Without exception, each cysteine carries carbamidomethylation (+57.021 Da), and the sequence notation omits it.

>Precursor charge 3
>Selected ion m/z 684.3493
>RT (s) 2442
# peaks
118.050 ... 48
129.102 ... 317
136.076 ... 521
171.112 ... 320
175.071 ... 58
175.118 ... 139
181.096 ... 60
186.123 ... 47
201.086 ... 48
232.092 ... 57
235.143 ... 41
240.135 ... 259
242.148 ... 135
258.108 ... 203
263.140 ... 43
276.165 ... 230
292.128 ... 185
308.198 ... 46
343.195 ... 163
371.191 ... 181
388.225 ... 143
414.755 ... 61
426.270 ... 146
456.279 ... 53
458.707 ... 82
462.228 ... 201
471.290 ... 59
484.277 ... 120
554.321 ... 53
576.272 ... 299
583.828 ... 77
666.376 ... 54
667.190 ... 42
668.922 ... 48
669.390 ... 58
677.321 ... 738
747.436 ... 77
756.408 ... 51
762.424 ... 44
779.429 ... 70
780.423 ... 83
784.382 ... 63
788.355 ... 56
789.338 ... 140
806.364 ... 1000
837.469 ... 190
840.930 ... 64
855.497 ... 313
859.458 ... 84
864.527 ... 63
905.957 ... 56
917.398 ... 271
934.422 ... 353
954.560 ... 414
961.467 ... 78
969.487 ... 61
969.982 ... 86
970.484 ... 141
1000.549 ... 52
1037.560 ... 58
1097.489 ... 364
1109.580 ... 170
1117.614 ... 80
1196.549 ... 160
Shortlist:
- LGAELGKSVVYQETNGETR (firm)
Molecular formula: C87H143N25O32
Theoretical neutral mass: 2050.0331 Da
Precursor mass error: -3.4 ppm
From protein: Phosphoribosyl pyrophosphate synthase-associated protein 1 (PRPSAP1, Q14558)
Residues: 30-48
Precursor neutral mass: 2050.026 Da
Order not shown by the fragments: G6-K7, S8-V9, G16-E17
Labelled peaks:
175.118: y1
276.165: y2
462.228: y4
576.272: y5
677.321: y6
806.364: y7
934.422: y8
1097.489: y9
1196.549: y10
784.382: y14^2
840.930: y15^2
969.487: y18^2
171.112: b2
242.148: b3
371.191: b4
484.277: b5
669.390: b7
855.497: b9
954.560: b10
1117.614: b11
788.355: y7-H2O
789.338: y7-NH3
917.398: y8-NH3
458.707: y8-H2O^2
837.469: b9-H2O
343.195: a4
456.279: a5
186.123: int(GK)
201.086: int(AE)
235.143: int(VY-CO)
258.108: int(QE)
263.140: int(VY)
292.128: int(YQ)
136.076: immonium Y
969.982: y18^2 isotope
970.484: y18^2 2nd isotope

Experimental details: Organism(s): Homo sapiens. Peptides were generated by digestion with trypsin. Fragmentation method: HCD.